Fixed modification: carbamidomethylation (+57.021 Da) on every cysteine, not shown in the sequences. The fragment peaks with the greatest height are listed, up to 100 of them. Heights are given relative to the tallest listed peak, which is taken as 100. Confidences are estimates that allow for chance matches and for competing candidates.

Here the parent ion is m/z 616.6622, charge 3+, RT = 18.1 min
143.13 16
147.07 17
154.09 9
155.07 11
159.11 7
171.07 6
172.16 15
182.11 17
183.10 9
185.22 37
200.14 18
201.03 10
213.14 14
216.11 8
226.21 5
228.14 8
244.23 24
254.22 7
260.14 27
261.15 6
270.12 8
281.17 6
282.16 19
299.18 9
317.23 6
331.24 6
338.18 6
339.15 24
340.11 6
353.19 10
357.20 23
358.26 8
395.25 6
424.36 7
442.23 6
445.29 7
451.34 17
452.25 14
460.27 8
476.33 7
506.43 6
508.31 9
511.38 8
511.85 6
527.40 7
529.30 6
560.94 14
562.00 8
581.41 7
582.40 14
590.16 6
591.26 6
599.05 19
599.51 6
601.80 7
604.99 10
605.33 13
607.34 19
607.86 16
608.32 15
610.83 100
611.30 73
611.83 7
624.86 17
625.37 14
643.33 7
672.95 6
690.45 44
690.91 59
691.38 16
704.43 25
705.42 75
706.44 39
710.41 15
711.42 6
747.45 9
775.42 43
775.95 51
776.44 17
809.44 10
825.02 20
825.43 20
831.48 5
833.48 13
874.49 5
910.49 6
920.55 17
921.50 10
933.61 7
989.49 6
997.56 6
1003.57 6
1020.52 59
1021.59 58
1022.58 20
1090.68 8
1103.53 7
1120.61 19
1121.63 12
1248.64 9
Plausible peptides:
#1 QAVGIMQVTSKPYSNPK: 0.99
Mods: none
Matched intensity: 43%
Backbone bonds with an ion: 13 of 16
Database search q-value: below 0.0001
Protein's organism: Nitrosopumilus maritimus
Precursor neutral mass: 1846.965 Da
Order not shown by the fragments: Q1-A2, G4-I5, S14-N15
Assignments: 147.07 y1, 172.16 a2, 182.11 b2-H2O, 200.14 b2, 226.21 y2-H2O, 244.23 y2, 281.17 b3-H2O, 282.16 b3-NH3, 299.18 b3, 338.18 b4-H2O, 353.19 y6 2+, 445.29 y4, 451.34 b5-H2O, 508.31 b10 2+, 511.38 y9 2+, 560.94 y10 2+, 582.40 b6-H2O, 608.32 y5, 610.83 parent-H2O 3+, 624.86 y11 2+, 690.45 y12 2+, 705.42 y6, 706.44 y6 M+1, 710.41 b7-H2O, 775.42 y14 2+, 809.44 b8-H2O, 825.43 y15 2+, 833.48 y7, 910.49 b9-H2O, 920.55 y8, 921.50 y8 M+1, 997.56 b10-H2O, 1003.57 y9-H2O, 1120.61 y10, 1121.63 y10 M+1, 1248.64 y11

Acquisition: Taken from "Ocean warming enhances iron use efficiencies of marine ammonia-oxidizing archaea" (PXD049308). Species of origin: Nitrosopumilus maritimus SCM1. Enzyme: trypsin. MS instrument: Orbitrap Fusion. Expect fragment mass errors of up to 0.5 m/z.